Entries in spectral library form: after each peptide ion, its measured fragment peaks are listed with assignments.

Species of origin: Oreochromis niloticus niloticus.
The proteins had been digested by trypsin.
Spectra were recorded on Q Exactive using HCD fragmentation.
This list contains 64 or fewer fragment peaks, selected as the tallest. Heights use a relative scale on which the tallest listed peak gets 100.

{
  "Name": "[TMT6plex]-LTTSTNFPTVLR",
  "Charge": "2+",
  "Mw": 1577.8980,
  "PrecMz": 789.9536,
  "ions": {"101.071": 5, "110.071": 22, "115.087": 3, "116.071": 4, "120.081": [31, "imm. F"], "136.076": 16, "155.081": 3, "156.077": 4, "158.093": [4, "y1-NH3"], "159.092": 3, "173.150": 10, "175.119": [30, "y1"], "175.156": 5, "176.160": 5, "181.097": 7, "186.153": 6, "188.160": 5, "199.108": 4, "213.069": 3, "230.170": [100, "intact tag"], "241.064": 5, "248.181": 46, "271.176": [5, "y2-NH3"], "280.165": [3, "internal PTV-H2O"], "288.203": [3, "y2"], "298.176": [3, "internal PTV"], "301.243": 4, "315.259": [12, "a1"], "329.238": 3, "330.234": 10, "343.254": [18, "b1"], "358.229": 13, "370.107": 4, "376.276": 24, "400.275": 5, "444.302": [6, "b2"], "475.345": 4, "532.366": 3, "545.348": [3, "b3"], "568.347": [3, "y5-NH3"], "585.370": [3, "y5"], "603.340": 3, "619.397": 4, "626.444": 3, "632.381": [4, "b4"], "690.436": 4, "703.393": 3, "733.434": [3, "b5"], "767.940": 6, "780.949": [5, "prec-H2O^2"], "847.474": [9, "b6"], "994.543": [10, "b7"], "1034.558": [4, "y9"], "1135.607": [4, "y10"], "1192.625": [3, "b9"], "1221.680": 7, "1236.657": [9, "y11"], "1349.737": 4, "1405.775": 3, "1420.765": 4, "1421.780": 5, "1422.785": 7, "1423.789": 17, "1424.792": 20}
}
Confidence: confident

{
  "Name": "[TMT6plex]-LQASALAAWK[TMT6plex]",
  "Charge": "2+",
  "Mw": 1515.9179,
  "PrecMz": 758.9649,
  "ions": {"101.071": [3, "imm. Q"], "110.071": 13, "120.081": 5, "136.076": 5, "159.091": [7, "imm. W"], "173.149": 3, "175.156": 4, "176.159": 9, "186.153": 3, "188.160": 9, "229.166": 3, "230.170": [100, "intact tag"], "248.180": 14, "298.139": 3, "315.259": [17, "a1"], "343.254": [24, "b1"], "363.201": 3, "365.238": 3, "376.275": [35, "y1"], "393.234": 3, "443.318": [3, "a2"], "458.280": 11, "459.284": 12, "471.313": [16, "b2"], "507.316": 7, "508.260": 6, "511.768": 5, "514.356": [3, "a3"], "542.350": [7, "b3"], "557.348": 4, "558.352": 10, "562.354": [15, "y2"], "594.354": 3, "601.392": 4, "620.401": 5, "623.287": 16, "628.385": 6, "629.387": [27, "b4"], "633.392": [13, "y3"], "672.424": [4, "a5"], "691.436": 4, "700.418": [12, "b5"], "704.430": [12, "y4"], "730.437": 11, "750.456": [3, "prec-NH3^2"], "754.329": 4, "762.476": 3, "813.502": [12, "b6"], "817.515": [5, "y5"], "825.365": 6, "884.539": [13, "b7"], "888.552": [3, "y6"], "893.515": 4, "896.402": 7, "955.577": [10, "b8"], "975.582": [6, "y7"], "1009.474": 4, "1046.616": [6, "y8"], "1174.678": [6, "y9"], "1358.662": 4, "1358.799": 17, "1359.667": 5, "1360.671": 5, "1362.819": 3}
}
Confidence: confident